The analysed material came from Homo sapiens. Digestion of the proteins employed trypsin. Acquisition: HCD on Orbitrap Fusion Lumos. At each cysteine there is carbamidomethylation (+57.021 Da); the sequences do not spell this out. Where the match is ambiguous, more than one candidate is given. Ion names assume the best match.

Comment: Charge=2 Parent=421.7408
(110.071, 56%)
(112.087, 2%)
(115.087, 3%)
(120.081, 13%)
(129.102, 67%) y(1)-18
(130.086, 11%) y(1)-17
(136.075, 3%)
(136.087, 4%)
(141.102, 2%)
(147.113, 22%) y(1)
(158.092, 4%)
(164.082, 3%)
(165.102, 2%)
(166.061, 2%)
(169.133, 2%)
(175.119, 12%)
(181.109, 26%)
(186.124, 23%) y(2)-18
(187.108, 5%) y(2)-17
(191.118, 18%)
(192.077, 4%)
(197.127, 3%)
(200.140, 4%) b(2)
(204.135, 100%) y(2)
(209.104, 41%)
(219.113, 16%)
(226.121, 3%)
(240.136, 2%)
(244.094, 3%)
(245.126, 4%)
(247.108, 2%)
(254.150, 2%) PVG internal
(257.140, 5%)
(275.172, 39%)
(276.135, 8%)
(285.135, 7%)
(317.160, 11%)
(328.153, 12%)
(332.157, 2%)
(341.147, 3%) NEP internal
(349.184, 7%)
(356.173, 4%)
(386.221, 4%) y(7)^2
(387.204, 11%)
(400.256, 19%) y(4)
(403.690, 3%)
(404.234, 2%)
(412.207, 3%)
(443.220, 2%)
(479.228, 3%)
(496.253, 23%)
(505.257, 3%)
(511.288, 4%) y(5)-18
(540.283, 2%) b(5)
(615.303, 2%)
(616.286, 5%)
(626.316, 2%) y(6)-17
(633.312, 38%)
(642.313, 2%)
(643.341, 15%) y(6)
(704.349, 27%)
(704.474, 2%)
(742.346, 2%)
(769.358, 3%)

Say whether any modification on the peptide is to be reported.
None.

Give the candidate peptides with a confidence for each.
AKNEPVGK (confident)

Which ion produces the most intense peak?
It is y(2) at m/z 204.135: the last 2 residues (GK), charge 1+.